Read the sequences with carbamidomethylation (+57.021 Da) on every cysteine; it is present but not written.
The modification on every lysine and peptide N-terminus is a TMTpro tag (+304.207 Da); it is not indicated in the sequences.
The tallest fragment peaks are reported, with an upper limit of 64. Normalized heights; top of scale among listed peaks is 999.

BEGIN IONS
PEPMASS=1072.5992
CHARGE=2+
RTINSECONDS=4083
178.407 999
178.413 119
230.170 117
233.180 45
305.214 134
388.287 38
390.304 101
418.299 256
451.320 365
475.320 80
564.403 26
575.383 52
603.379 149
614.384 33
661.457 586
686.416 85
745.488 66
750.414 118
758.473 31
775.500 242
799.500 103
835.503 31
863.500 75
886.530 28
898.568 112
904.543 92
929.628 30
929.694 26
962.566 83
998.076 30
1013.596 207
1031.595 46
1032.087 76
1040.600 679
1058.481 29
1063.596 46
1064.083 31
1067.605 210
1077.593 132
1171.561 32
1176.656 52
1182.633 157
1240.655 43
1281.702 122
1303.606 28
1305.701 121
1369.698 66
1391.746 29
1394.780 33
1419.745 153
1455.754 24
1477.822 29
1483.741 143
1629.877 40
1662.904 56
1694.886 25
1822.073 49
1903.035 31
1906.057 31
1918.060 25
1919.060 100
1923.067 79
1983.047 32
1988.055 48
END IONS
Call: LGQM(+15.99)IVDYENPLK
Estimated probability: 99%
Molecular formula: C84[13C]14H160N18[15N]4O28S
Theoretical neutral mass: 2143.1844 Da
Share of listed intensity explained: 70%
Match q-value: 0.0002
Fragment ions:
* 451.320 = y(1)
* 564.403 = y(2)
* 661.457 = y(3)
* 775.500 = y(4)
* 904.543 = y(5)
* 1067.605 = y(6)
* 1182.633 = y(7)
* 1281.702 = y(8)
* 1394.780 = y(9)
* 418.299 = b(1)
* 475.320 = b(2)
* 603.379 = b(3)
* 750.414 = b(4)
* 863.500 = b(5)
* 962.566 = b(6)
* 1077.593 = b(7)
* 1240.655 = b(8)
* 1369.698 = b(9)
* 1483.741 = b(10)
* 758.473 = y(4)-17
* 886.530 = y(5)-18
* 1477.822 = y(10)-64
* 1662.904 = y(12)-64
* 686.416 = b(4)-64
* 799.500 = b(5)-64
* 898.568 = b(6)-64
* 1013.596 = b(7)-64
* 1176.656 = b(8)-64
* 1305.701 = b(9)-64
* 1419.745 = b(10)-64
* 1629.877 = b(12)-64
* 390.304 = a(1)
* 575.383 = a(3)
* 835.503 = a(5)
* 1455.754 = a(10)
* 1040.600 = p-64^2
* 1063.596 = p-18^2
* 1064.083 = p-17^2
* 305.214 = cleaved tag

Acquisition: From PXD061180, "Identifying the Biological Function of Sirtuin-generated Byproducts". This one is from Homo sapiens. Sample details: strain: HCT116; material: cell lysate; extract: soluble fraction after 48-58 °C heat gradient; multiplexed treatments: water control, O-acetyl-ADP-ribose, ADP-ribose, nicotinamide, NAD, AMP (1 mM each). Digestion: trypsin. The spectra come from Orbitrap Fusion Lumos, and fragmentation was by HCD.